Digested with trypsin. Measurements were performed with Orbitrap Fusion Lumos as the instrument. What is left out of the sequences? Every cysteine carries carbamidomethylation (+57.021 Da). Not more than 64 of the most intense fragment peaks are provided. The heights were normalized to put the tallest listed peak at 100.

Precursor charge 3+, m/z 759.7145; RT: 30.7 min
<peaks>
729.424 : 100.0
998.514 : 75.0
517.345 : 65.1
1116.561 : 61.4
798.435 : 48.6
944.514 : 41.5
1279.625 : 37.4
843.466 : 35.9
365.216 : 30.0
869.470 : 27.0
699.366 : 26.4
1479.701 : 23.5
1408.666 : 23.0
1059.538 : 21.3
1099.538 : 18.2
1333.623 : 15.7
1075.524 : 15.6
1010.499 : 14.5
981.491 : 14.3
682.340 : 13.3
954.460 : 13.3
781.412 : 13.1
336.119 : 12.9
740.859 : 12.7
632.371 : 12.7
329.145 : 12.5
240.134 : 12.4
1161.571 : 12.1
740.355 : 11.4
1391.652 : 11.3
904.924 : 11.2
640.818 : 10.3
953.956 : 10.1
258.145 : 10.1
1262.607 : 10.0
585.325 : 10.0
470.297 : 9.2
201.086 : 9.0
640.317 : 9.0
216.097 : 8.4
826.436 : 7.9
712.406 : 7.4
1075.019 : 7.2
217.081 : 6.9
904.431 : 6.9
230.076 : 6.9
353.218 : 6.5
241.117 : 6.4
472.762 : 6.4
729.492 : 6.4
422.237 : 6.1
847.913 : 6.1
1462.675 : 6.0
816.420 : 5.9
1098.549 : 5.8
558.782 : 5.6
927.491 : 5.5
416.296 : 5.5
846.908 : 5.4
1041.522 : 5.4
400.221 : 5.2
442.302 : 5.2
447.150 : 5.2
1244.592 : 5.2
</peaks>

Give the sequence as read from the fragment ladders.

The precursor at m/z 759.7145 with charge 3+ has a neutral mass of 2276.122 Da.

For the y series, read from the C-terminus and start from water plus a proton (19.018):
y? 416.296: +397.278 = a gap, left open
y? 517.345: +101.049 = T
y? 632.371: +115.026 = D
y? 729.424: +97.053 = P
y? 843.466: +114.042 = N
y? 944.514: +101.048 = T
y? 1059.538: +115.024 = D
y? 1116.561: +57.023 = G
y? 1279.625: +163.064 = Y
y? 1408.666: +129.041 = E
y? 1479.701: +71.035 = A
From the final y ion to the whole peptide (MH+): 797.43 = a gap, left open

From a start of one proton (1.007), the b ions read from the N-terminal end:
b2 258.145: +257.138 = tentatively E + K, or R + T, order unknown
b4 470.297: +212.152 = tentatively L/I + V, order unknown
b5 585.325: +115.028 = D
b6 699.366: +114.041 = N
b7 798.435: +99.069 = V
b8 869.470: +71.035 = A
b9 998.514: +129.044 = E
b10 1161.571: +163.057 = Y
b12 1333.623: +172.052 = tentatively D + G, order unknown

These singly charged ions give only part of the sequence: (257.138 Da)(212.152 Da)DNVAEYGDTNPDT(397.278 Da).

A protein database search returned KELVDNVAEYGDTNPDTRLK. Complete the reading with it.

The gap of 257.138 is KE, calculated 257.138.
The gap of 212.152 is LV, calculated 212.152.
The gap of 397.278 is RLK, calculated 397.280.
Its calculated mass is 2276.128 Da, and the precursor gives 2276.122.

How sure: very strong
Marked peaks:
int. AE 201.086
int. TN 216.097
int. DT 217.081
int. DN 230.076
b2-H2O 240.134
b2-NH3 241.117
b2 258.145
int. VDN 329.145
int. YGD 336.119
b3-H2O 353.218
y6^2+ 365.216
y3 416.296
y7^2+ 422.237
a4 442.302
b4 470.297
y8^2+ 472.762
y4 517.345
y10^2+ 558.782
b5 585.325
y5 632.371
y11^2+ 640.317
y11^2+ 13C 640.818
b6-NH3 682.340
b6 699.366
y6 729.424
y13^2+ 740.355
y13^2+ 13C 740.859
b7-NH3 781.412
b7 798.435
y7-NH3 826.436
y7 843.466
y15^2+ 846.908
b8 869.470
y16^2+ 904.431
y8-NH3 927.491
y8 944.514
y17^2+ 953.956
y17^2+ 13C 954.460
b9-NH3 981.491
b9 998.514
y18^2+ 1010.499
y9-H2O 1041.522
y9 1059.538
y19^2+ 1075.019
y19^2+ 13C 1075.524
y10-H2O 1098.549
y10-NH3 1099.538
y10 1116.561
b10 1161.571
y11-NH3 1262.607
y11 1279.625
b12 1333.623
y12-NH3 1391.652
y12 1408.666
y13-NH3 1462.675
y13 1479.701